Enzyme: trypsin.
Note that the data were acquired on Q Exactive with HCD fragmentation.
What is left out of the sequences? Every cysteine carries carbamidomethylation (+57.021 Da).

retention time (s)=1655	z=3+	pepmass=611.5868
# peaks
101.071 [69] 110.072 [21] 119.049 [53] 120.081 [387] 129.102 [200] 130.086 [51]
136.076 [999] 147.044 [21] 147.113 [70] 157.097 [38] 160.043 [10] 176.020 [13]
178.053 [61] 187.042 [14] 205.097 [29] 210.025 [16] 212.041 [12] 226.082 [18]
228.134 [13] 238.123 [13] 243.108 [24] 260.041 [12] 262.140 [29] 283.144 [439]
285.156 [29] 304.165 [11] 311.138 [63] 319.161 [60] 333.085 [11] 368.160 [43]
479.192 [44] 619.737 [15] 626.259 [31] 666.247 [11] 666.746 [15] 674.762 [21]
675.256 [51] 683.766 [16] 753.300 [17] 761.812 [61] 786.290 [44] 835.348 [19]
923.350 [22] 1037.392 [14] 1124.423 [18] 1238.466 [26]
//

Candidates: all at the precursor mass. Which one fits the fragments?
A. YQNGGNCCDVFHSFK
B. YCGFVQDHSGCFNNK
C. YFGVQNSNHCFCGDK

(C)

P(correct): 99%
Assigned peaks: 147.11 is y1, 262.14 is y2, 319.16 is y3, 479.19 is y4, 626.26 is y5, 786.29 is y6, 923.35 is y7, 1037.39 is y8, 1124.42 is y9, 1238.47 is y10, 619.74 is y10++, 683.77 is y11++, 761.81 is y13++, 835.35 is y14++, 311.14 is b2, 368.16 is b3, 129.10 is y1-H2O, 130.09 is y1-NH3, 674.76 is y11-H2O++, 675.26 is y11-NH3++, 753.30 is y13-NH3++, 283.14 is a2, 157.10 is internal GV, 205.10 is internal FG, 228.13 is internal VQ, 243.11 is internal QN, 285.16 is internal GVQ, 304.17 is internal FGV, 333.09 is internal CGD, 101.07 is Q immonium, 110.07 is H immonium, 120.08 is F immonium, 136.08 is Y immonium